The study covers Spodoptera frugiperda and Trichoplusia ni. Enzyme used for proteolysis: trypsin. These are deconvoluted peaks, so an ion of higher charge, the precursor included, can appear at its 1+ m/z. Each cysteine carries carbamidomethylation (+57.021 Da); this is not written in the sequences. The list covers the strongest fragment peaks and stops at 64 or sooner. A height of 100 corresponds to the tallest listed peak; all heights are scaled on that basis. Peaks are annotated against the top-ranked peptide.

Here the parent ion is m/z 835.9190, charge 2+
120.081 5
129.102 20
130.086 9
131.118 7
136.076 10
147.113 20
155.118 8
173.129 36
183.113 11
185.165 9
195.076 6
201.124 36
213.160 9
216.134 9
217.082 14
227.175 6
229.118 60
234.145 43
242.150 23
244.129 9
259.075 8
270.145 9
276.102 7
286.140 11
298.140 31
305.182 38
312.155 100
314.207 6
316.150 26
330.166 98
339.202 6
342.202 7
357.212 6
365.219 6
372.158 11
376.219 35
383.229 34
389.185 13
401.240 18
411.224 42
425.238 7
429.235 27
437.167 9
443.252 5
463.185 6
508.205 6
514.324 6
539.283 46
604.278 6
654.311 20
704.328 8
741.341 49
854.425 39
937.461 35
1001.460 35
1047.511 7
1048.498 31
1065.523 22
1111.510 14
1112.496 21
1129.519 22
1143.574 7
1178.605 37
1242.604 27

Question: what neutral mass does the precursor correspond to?
1669.823 Da, i.e. (m/z − 1.00728) × 2.

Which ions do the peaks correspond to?
mz,ion
312.155,b3-H2O
330.166,b3
229.118,b2
741.341,y7
539.283,y5
234.145,y2
411.224,b4-H2O
854.425,y8
305.182,y3
1178.605,y11-CH4SO
201.124,a2
937.461,y9-CH4SO
1001.460,y9
376.219,y4
298.140,int DTV-H2O
1242.604,y11
429.235,b4
316.150,int DTV
242.150,int LQ
1065.523,y10-CH4SO
1129.519,y10
1112.496,y10-NH3
147.113,y1
654.311,y6
129.102,y1-H2O
401.240,a4
217.082,int DT
1111.510,y10-H2O
389.185,int LQM[+15.9949]
136.076,immonium Y
213.160,int VL
185.165,int VL-CO
130.086,y1-NH3
216.134,y2-H2O
437.167,int SDYA
276.102,int QM[+15.9949]
463.185,int M[+15.9949]LSD
314.207,int TVL

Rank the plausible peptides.
LDTVLQM[+15.9949]LSDYAASK (confidence 99%)

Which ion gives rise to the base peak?
The ion observed at m/z 312.155 is b3-H2O. It represents the first 3 residues (LDT), charge 1+ after loss of water.

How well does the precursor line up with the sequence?
+0.1 ppm, based on a calculated m/z of 835.9189.

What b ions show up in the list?
b2, b3 and b4.

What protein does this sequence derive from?
Piwi-like protein Siwi (LOC118265711, A0A2H1VJ96, Spodoptera frugiperda), residues 308 to 322.